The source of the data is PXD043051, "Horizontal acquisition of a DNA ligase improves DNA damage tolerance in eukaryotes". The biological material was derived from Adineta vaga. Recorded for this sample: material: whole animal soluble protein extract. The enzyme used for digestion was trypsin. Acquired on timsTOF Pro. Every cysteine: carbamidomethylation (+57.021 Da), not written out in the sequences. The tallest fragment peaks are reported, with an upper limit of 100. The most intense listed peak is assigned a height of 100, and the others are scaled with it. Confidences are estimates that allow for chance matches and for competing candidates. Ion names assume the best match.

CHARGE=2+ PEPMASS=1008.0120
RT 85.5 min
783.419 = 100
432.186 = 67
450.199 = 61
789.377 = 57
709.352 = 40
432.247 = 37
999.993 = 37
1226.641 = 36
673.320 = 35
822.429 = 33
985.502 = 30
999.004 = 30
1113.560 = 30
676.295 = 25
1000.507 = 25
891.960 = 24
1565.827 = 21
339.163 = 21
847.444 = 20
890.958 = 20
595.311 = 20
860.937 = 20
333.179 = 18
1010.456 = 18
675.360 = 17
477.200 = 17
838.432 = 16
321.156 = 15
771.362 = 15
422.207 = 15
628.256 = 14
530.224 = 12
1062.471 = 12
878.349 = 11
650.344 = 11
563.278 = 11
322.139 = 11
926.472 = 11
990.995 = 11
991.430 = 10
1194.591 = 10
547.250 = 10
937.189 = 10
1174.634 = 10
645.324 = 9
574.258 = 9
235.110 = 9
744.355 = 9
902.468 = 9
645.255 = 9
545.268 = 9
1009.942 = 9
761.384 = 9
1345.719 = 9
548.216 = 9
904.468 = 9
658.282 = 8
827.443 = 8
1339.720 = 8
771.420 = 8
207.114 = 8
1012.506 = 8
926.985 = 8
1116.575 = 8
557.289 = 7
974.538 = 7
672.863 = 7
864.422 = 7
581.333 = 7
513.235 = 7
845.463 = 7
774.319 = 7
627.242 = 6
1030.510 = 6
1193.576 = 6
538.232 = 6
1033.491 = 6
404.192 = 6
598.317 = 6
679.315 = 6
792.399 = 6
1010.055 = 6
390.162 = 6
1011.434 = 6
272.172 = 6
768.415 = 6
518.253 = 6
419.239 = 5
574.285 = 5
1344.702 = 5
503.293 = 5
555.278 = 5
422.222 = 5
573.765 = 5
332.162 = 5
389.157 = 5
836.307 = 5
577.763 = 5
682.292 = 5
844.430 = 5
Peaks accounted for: no assignments
Proposed peptides: not identified
Neutral mass: 2014.009 Da